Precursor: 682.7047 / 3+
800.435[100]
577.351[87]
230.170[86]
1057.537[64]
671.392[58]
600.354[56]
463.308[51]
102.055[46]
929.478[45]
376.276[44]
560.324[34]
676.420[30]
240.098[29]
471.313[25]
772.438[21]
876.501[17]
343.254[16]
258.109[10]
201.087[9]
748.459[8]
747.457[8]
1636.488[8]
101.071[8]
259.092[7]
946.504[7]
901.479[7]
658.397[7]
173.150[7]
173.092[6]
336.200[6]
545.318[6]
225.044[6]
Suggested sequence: [TMT6plex]-LQEAEEQIEAVNSK[TMT6plex]
Assignment confidence: firm, 99%
Could also be: none
Mods: a TMT 6/10/11-plex tag on the N-terminus and a TMT 6/10/11-plex tag on K14 | Molecular formula: C82[13C]8H150N20[15N]2O31 | Precursor mass error: -6.0 ppm | Bonds covered: 13 of 13 | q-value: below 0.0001 | Measured neutral mass: 2045.092 Da | Order taken from the database: none
Peak identities: {"immonium Q": 101.071, "immonium E": 102.055, "int. EA-CO": 173.092, "int. EA": 201.087, "intact tag": 230.170, "int. QE-H2O": 240.098, "int. QE": 258.109, "int. EE": 259.092, "b1": 343.254, "y1": 376.276, "y2": 463.308, "b2": 471.313, "y3-NH3": 560.324, "y3": 577.351, "b3": 600.354, "b4": 671.392, "y4": 676.420, "y5": 747.457, "a5": 772.438, "b5": 800.435, "y6": 876.501, "a6": 901.479, "b6": 929.478, "b7": 1057.537}

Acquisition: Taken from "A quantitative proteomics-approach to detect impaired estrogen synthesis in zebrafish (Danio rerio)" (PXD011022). The sample was prepared from Danio rerio. Protein cleavage by trypsin. Acquisition was done on Q Exactive.